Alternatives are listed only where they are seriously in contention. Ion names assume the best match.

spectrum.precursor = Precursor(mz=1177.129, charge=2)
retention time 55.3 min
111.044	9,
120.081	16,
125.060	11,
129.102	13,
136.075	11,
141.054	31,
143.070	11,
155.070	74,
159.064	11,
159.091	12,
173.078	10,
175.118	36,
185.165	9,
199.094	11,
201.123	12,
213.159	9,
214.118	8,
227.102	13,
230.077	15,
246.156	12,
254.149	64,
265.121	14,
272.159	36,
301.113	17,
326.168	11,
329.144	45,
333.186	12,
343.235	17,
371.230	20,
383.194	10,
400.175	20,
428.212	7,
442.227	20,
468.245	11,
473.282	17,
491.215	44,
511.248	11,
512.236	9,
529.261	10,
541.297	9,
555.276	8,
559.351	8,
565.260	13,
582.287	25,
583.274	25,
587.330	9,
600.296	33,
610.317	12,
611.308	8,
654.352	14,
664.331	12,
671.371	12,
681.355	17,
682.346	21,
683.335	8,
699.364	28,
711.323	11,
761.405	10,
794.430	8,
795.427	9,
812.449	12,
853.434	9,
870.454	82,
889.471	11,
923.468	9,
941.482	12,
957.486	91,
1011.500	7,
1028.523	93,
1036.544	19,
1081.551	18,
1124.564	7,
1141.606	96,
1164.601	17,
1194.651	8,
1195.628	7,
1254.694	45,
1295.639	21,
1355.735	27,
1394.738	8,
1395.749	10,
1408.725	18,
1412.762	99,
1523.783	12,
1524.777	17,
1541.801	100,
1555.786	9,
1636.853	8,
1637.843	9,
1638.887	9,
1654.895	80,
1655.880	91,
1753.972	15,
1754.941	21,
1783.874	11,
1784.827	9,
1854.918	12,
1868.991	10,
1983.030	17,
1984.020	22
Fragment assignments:
m/z 175.118: y1 +R
m/z 246.156: y2 +A
m/z 473.282: y4 +NL
m/z 587.330: y5 +N
m/z 870.454: y7 +PW
m/z 957.486: y8 +S
m/z 1028.523: y9 +A
m/z 1141.606: y10 +I
m/z 1254.694: y11 +I
m/z 1355.735: y12 +T
m/z 1412.762: y13 +G
m/z 1541.801: y14 +E
m/z 1654.895: y15 +I
m/z 1753.972: y16 +V
m/z 1868.991: y17 +D
m/z 1983.030: y18 +N
m/z 272.159: b3 +ASL
m/z 371.230: b4 +V
m/z 600.296: b6 +ND
m/z 699.364: b7 +V
m/z 812.449: b8 +I
m/z 941.482: b9 +E
m/z 853.434: y7-NH3
m/z 1011.500: y9-NH3
m/z 1394.738: y13-H2O
m/z 1523.783: y14-H2O
m/z 1524.777: y14-NH3
m/z 254.149: b3-H2O
m/z 468.245: b5-NH3
m/z 582.287: b6-H2O
m/z 583.274: b6-NH3
m/z 681.355: b7-H2O
m/z 682.346: b7-NH3
m/z 794.430: b8-H2O
m/z 795.427: b8-NH3
m/z 1081.551: b11-H2O
m/z 1195.628: b12-NH3
m/z 343.235: a4
m/z 671.371: a7
m/z 185.165: internal LV-CO
m/z 201.123: internal SL
m/z 213.159: internal LV
m/z 214.118: internal VN
m/z 230.077: internal ND
m/z 329.144: internal VND
m/z 428.212: internal VNDV
m/z 442.227: internal LVND
m/z 159.091: imm(W)
m/z 1395.749: y13-H2O 13C
m/z 1984.020: y18 13C
Best hit: ASLVNDVIEGTIIASPWNNLAR
Confidence: near certain
Chemical formula: C104H169N29O33 | Calculated mass: 2352.2438 Da | Cleavages seen: 17 of 21 | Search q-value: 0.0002 | Neutral mass: 2352.243 Da | Order not fixed by the main ion series: A1-L3, P16-W17, N19-L20

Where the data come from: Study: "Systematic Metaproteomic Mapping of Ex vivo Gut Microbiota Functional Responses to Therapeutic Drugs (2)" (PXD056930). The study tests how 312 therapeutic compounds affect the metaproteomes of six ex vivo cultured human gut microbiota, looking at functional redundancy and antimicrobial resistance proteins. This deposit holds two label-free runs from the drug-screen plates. Experimental condition: organism: human gut metagenome; material: feces (ex vivo cultured gut microbiota). Digestion of the proteins employed trypsin. For these measurements the instrument was Orbitrap Exploris 480 and fragmentation was done by HCD.